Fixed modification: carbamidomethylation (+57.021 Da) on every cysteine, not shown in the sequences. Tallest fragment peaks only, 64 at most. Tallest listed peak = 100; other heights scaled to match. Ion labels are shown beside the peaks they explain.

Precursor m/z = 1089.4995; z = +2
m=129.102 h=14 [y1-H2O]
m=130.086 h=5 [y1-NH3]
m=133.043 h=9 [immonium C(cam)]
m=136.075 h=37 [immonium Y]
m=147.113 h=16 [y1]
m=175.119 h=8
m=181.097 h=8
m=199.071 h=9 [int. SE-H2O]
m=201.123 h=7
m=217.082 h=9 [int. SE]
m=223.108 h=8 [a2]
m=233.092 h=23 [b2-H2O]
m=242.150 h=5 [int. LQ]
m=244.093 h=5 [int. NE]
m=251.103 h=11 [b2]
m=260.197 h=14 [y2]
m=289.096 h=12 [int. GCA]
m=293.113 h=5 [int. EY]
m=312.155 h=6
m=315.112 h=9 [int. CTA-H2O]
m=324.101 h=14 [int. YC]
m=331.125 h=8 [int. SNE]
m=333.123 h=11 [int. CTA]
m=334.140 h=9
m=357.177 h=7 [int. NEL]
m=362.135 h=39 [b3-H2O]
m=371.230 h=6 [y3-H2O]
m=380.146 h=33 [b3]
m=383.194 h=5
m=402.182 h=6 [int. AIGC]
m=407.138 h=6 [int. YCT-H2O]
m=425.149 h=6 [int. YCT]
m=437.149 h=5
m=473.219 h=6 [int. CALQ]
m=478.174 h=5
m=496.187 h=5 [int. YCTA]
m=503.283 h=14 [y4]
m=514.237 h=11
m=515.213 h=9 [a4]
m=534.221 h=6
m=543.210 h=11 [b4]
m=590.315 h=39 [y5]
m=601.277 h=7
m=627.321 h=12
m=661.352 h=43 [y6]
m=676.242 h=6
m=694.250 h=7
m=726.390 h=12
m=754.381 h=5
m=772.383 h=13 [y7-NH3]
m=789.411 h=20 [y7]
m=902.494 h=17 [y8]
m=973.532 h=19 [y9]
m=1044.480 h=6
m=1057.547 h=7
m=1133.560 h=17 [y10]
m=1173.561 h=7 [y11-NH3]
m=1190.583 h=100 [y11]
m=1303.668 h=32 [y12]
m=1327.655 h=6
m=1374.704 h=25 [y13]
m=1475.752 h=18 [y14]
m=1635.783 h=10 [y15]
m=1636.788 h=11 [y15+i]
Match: YSEYCTAIGCALQASNELK - confident, 99%
Modifications: only the fixed ones | Theoretical neutral mass: 2176.9769 Da | Precursor error: +3.5 ppm | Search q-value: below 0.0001 | Neutral mass: 2176.984 Da | Order not shown by the fragments: Y1-S2, N16-E17

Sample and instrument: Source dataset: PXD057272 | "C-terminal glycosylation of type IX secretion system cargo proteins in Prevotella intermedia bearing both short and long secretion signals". The sample derives from Prevotella intermedia ATCC 25611 = DSM 20706. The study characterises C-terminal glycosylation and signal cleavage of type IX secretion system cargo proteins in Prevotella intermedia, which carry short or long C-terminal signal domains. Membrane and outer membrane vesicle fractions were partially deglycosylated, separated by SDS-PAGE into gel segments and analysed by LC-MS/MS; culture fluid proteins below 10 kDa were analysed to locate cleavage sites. Sample details: strain: ATCC 25611; medium: brain-heart infusion and tryptic soy broth with hemin, vitamin K and cysteine; time: 24 h growth. The digest was prepared with trypsin. The peptides were measured on Orbitrap Fusion Lumos.